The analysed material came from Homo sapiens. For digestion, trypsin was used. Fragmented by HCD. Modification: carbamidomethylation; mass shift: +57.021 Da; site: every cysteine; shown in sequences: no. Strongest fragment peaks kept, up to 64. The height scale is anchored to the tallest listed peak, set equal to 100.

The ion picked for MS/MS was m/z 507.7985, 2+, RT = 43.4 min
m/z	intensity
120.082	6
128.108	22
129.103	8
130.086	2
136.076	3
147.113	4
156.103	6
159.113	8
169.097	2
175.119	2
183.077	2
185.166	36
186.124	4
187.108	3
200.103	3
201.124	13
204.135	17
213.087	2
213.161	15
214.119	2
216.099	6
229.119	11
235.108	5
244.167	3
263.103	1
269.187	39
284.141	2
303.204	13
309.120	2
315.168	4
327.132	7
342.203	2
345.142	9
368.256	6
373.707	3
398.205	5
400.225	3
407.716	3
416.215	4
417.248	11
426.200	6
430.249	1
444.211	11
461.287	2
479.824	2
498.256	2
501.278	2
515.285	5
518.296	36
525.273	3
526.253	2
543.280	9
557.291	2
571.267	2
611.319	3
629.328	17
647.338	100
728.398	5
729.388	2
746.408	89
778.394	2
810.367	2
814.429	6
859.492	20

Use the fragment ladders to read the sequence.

The neutral mass is 1013.582 Da for the 2+ precursor at m/z 507.7985.

The y series is read from the C-terminus and starts from water plus a proton (19.018):
y1 147.113: +128.095 = K
y2 204.135: +57.022 = G
y3 303.204: +99.069 = V
y4 417.248: +114.044 = N
y5 518.296: +101.048 = T
y6 647.338: +129.042 = E
y7 746.408: +99.070 = V
y8 859.492: +113.084 = L/I
Intact peptide (MH+) less the final y ion: 155.10 = L/I with the terminal +42.01

We read the b series from the N-terminus, starting from a proton (1.007):
b1 156.103: +155.096 = L/I with the terminal +42.01
b2 269.187: +113.084 = L/I
b3 368.256: +99.069 = V

The assignment is [+42.0106]-IIVETNVGK, and calculation gives its mass as 1013.576 Da. The masses do not tell L from I, so that choice is not read from the ladders.

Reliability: very high
Peak assignments: a(1) at 128.108; y(1)-H2O at 129.103; y(1)-NH3 at 130.086; y(1) at 147.113; b(1) at 156.103; internal IV-CO at 185.166; y(2)-H2O at 186.124; y(2)-NH3 at 187.108; internal VE-CO at 201.124; y(2) at 204.135; internal IV at 213.161; internal NV at 214.119; internal TN at 216.099; internal VE at 229.119; b(2) at 269.187; y(3) at 303.204; y(6)-H2O^2 at 315.168; internal ETN-H2O at 327.132; internal IVE at 342.203; internal ETN at 345.142; b(3) at 368.256; y(7)^2 at 373.707; y(4)-NH3 at 400.225; y(4) at 417.248; y(8)^2 at 430.249; internal VETN at 444.211; y(5) at 518.296; y(6)-H2O at 629.328; y(6) at 647.338; y(7)-H2O at 728.398; y(7)-NH3 at 729.388; y(7) at 746.408; y(8) at 859.492